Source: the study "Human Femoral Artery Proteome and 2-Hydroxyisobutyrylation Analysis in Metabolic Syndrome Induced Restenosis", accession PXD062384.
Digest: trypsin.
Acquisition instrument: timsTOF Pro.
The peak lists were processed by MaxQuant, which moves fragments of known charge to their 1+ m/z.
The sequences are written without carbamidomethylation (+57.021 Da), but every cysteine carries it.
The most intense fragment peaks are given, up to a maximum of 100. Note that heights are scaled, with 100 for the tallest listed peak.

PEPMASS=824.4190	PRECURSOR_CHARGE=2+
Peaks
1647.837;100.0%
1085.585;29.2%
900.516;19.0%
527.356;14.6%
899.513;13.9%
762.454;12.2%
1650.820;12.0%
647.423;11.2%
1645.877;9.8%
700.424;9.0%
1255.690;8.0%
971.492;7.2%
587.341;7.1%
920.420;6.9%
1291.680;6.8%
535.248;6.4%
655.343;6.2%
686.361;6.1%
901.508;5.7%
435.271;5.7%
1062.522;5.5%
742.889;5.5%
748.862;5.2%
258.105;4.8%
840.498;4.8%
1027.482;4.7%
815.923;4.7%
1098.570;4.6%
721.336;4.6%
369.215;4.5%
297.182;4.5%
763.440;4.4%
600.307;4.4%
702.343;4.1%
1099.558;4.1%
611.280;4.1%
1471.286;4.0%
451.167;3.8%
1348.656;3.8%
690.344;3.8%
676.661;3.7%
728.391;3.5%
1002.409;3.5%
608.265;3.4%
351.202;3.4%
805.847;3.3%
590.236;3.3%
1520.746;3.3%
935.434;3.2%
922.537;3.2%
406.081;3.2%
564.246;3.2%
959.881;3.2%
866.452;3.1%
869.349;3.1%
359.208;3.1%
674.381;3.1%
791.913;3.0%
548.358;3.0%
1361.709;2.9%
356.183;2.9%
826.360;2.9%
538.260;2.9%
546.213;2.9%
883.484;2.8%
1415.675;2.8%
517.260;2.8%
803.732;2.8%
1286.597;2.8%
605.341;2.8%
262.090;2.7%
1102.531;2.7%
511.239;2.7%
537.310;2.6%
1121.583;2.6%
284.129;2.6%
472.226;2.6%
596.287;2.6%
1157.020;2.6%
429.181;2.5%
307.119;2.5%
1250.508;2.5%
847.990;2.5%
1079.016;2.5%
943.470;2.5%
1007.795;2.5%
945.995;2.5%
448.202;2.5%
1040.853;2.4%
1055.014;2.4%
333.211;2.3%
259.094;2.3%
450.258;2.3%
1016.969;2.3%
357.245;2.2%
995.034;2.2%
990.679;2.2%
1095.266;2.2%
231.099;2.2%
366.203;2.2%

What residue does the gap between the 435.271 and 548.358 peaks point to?
It works out to 113.087, which fits leucine or isoleucine (L/I) (residue mass 113.084).

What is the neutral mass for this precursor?
The neutral mass is 1646.823 Da, from (m/z − 1.00728) × 2.

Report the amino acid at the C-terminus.
R, arginine.

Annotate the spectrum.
{"435.271": "y3", "548.358": "y4", "647.423": "y5", "762.454": "y6", "899.513": "y7", "450.258": "y7++", "1085.585": "y8", "1255.690": "y10", "742.889": "y12++", "546.213": "b5-NH3", "869.349": "b7-NH3", "1647.837": "parent"}

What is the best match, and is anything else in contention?
#1 YNDGLWHDVIFIR [very high, 99%]

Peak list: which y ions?
y3, y4, y5, y6, y7, y8, y10 and y12.